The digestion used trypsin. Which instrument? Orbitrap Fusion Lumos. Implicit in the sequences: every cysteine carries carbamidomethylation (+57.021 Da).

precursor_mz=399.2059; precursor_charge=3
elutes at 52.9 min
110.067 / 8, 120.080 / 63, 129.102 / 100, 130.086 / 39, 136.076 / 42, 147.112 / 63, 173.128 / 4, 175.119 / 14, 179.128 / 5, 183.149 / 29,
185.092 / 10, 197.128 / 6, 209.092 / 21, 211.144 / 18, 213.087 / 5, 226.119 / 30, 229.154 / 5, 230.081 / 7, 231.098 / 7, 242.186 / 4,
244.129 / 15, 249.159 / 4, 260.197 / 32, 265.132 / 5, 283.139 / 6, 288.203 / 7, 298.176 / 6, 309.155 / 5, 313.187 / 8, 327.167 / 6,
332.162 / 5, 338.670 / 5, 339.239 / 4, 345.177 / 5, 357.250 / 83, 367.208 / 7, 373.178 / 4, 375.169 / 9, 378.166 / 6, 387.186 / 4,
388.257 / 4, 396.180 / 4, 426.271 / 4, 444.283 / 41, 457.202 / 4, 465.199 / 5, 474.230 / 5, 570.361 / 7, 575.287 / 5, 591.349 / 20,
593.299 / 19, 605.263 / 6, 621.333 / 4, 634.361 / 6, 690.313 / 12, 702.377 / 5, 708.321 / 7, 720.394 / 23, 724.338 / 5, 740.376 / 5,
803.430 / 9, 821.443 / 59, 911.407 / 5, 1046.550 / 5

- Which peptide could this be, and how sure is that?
  1. MDKTEFSPLK [high]

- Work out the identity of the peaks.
  129.102 y1-H2O; 357.250 y3; 147.112 y1; 120.080 immonium F; 821.443 y7; 444.283 y4; 130.086 y1-NH3; 260.197 y2; 183.149 internal PL-CO; 720.394 y6; 591.349 y5; 211.144 internal PL; 244.129 internal DK; 185.092 internal SP; 375.169 b3; 803.430 y7-H2O; 231.098 internal TE; 327.167 internal DKT-H2O; 378.166 internal TEF; 605.263 b5; 298.176 internal SPL; 1046.550 y9-H2O; 213.087 internal TE-H2O; 345.177 internal DKT; 179.128 y3++; 465.199 internal TEFS; 332.162 internal FSP; 702.377 y6-H2O; 426.271 y4-H2O; 242.186 y2-H2O; 339.239 y3-H2O

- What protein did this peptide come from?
  DUF4795 domain-containing protein (g.27943, A0A1B6ENX7, Cuerna arida), residues 40 to 49.